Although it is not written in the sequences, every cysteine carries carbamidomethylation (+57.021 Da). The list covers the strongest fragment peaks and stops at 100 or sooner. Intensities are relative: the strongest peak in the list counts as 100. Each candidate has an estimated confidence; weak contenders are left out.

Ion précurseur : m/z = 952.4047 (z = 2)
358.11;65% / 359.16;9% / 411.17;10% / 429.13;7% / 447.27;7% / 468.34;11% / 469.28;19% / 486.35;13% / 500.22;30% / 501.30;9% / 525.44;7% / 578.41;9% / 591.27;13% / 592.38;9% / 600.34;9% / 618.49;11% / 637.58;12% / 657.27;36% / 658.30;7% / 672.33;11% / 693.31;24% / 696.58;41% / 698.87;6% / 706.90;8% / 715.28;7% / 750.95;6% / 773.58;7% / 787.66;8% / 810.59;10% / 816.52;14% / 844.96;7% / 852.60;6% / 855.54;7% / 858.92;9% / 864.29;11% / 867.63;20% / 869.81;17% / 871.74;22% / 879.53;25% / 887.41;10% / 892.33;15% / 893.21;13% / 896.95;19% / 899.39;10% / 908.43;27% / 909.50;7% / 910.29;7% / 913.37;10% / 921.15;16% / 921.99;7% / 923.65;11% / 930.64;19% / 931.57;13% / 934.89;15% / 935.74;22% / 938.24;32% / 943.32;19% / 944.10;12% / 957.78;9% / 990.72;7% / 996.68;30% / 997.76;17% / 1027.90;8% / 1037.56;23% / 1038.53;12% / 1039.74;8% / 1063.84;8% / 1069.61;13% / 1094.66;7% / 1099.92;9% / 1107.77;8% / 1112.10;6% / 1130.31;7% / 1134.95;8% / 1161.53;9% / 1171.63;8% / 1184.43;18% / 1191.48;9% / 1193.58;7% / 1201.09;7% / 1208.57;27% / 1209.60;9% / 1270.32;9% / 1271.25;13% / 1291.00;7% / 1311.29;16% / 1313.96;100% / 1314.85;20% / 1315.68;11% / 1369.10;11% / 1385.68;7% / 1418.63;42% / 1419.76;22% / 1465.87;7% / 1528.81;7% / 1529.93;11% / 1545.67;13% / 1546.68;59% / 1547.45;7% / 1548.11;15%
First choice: [-17.0265]-CESCAPGYEGNPIQPGGK [very strong]
Formula: C79H118N22O29S2; Monoisotopic mass: 1902.7876 Da; Precursor mass error: +3.8 ppm; Share of listed intensity explained: 39%; Bond coverage: 8 of 17; Source protein: Basement membrane-specific heparan sulfate proteoglycan core protein (Hspg2, Q05793); Residues: 851-868; Taxon: Mus musculus
Peak identities:
| m/z | ion |
|---|---|
| 468.34 | y(5)-H2O |
| 486.35 | y(5) |
| 591.27 | b(5) |
| 657.27 | y(13)^2 |
| 696.58 | y(7) |
| 810.59 | y(8) |
| 816.52 | y(16)^2 |
| 867.63 | y(9) |
| 908.43 | b(8) |
| 909.50 | b(8) 13C |
| 996.68 | y(10) |
| 997.76 | y(10) 13C |
| 1037.56 | b(9) |
| 1038.53 | b(9) 13C |
| 1094.66 | b(10) |
| 1191.48 | b(11)-NH3 |
| 1208.57 | b(11) |
| 1209.60 | b(11) 13C |
| 1313.96 | y(13) |
| 1314.85 | y(13) 13C |
| 1418.63 | b(13) |
| 1419.76 | b(13) 13C |
| 1528.81 | b(14)-H2O |
| 1546.68 | b(14) |

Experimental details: The sample was taken from Mus musculus. The sample: strain: 4T1; material: extracellular vesicles; treatment: vehicle (cremophor); time: 72 h; medium: EV-depleted medium with 5% FBS. Spectra from LTQ Orbitrap Elite. MS2 resolution: low (0.5 m/z tolerance).